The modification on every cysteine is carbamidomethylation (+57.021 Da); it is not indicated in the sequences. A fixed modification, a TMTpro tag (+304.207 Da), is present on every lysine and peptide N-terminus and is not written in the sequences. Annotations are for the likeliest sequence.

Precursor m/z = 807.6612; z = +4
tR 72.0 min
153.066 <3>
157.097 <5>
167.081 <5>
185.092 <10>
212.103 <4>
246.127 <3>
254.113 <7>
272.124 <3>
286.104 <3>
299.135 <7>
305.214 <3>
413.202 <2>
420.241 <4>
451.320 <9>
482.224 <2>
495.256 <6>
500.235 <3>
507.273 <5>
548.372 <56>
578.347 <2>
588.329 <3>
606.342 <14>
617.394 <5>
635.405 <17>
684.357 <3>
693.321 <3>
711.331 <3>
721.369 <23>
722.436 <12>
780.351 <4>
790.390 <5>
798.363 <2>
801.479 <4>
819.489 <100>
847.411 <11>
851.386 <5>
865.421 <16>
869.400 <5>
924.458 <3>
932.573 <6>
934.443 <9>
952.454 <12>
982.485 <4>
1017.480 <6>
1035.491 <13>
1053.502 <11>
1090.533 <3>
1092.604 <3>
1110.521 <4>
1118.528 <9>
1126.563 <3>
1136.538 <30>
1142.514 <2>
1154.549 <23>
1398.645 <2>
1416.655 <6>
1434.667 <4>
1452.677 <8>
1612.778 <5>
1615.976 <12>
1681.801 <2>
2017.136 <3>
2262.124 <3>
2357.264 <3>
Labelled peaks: y1 = 451.320, y2 = 548.372, y3 = 635.405, y4 = 722.436, y5 = 819.489, y6 = 932.573, y7 = 1092.604, b1 = 420.241, b2 = 507.273, b3 = 606.342, b4 = 721.369, b6 = 865.421, b7 = 952.454, b8 = 1053.502, b9 = 1154.549, b12 = 1452.677, y3-18 = 617.394, y5-18 = 801.479, b3-18 = 588.329, b5-18 = 790.390, b6-18 = 847.411, b7-18 = 934.443, b8-18 = 1035.491, b9-18 = 1136.538, b12-18 = 1434.667, a3 = 578.347, a7 = 924.458, int(SP-28) = 157.097, int(SP-18) = 167.081, int(SP) = 185.092, int(PN) = 212.103, int(PSS-18) = 254.113, int(PSS) = 272.124, int(PNS) = 299.135, int(PVSE) = 413.202, int(PNSPV) = 495.256, int(PVSES) = 500.235, intact tag = 305.214
Leading candidate: DSVDSGSTTPNSPVSESALCIPSSPK
How sure: 0.99
Mods: only the fixed ones
Backbone bonds with an ion: 16 of 25
From protein: Metabotropic glutamate receptor 5 (Grm5, P31424)
Residues: 1162-1187
Protein's organism: Rattus norvegicus
Observed mass: 3226.616 Da

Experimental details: In terms of species, the sample is from Rattus norvegicus. Sample conditions: material: hippocampus; time: aged (70 weeks old at start); tmt mix: ethanol gavage and water gavage rats; fraction: 19. Digestion was done with trypsin. Measurements were performed with Q Exactive HF as the instrument.